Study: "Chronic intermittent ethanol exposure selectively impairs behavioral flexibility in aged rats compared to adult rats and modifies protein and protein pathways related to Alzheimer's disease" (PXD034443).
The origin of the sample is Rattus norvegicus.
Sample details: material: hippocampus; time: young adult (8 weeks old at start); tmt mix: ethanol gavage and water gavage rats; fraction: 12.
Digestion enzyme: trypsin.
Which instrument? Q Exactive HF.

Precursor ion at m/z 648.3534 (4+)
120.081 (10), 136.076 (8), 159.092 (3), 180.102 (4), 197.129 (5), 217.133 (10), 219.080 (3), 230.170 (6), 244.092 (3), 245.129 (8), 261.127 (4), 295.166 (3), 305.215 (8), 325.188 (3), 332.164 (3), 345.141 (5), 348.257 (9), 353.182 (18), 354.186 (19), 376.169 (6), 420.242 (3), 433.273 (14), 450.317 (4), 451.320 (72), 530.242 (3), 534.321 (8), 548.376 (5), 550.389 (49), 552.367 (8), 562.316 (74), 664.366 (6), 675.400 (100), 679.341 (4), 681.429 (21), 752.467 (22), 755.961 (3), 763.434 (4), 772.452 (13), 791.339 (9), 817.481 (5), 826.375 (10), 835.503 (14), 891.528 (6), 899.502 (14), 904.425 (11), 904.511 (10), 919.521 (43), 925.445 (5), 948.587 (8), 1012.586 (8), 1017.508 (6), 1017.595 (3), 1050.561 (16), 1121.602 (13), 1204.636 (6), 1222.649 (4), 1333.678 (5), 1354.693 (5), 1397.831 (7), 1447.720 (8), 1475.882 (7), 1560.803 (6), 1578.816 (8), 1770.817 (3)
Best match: [TMTpro]-QELPFMATENIIM[Oxidation]AMVK[TMTpro] (99%)
Formula: C103[13C]14H194N22[15N]4O32S3; Calculated mass: 2589.3866 Da; Precursor error: -0.8 ppm; Matched intensity: 75%; Backbone bonds with an ion: 14 of 16; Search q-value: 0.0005; Protein: Adenylosuccinate lyase (Adsl, A6HSY1); Location: 375-391; Taxon: Rattus norvegicus
Ion assignments:
immonium F 120.081
internal PF-CO 217.133
internal M[Oxidation]A 219.080
internal EN 244.092
internal PF 245.129
internal IM[Oxidation] 261.127
tag ion 305.215
internal IM[Oxidation]A 332.164
internal TEN 345.141
internal PFM 376.169
b1 433.273
y1 451.320
a2 534.321
y2 550.389
b2 562.316
b3 675.400
y3 681.429
y4 752.467
b4 772.452
y5-CH4SO 835.503
a5 891.528
y5 899.502
b5 919.521
y6-CH4SO 948.587
y6 1012.586
b6 1050.561
b7 1121.602
b8-H2O 1204.636
b8 1222.649
b9-H2O 1333.678
b10-H2O 1447.720
b11-H2O 1560.803
b11 1578.816
Probable co-eluting peptide: [TMTpro]-C[Carbamidomethyl]VDM[Oxidation]VISELISTVR (3+), giving b3 679.341, y7 817.481, b4 826.375, y8 904.511, b5 925.445, y9 1017.595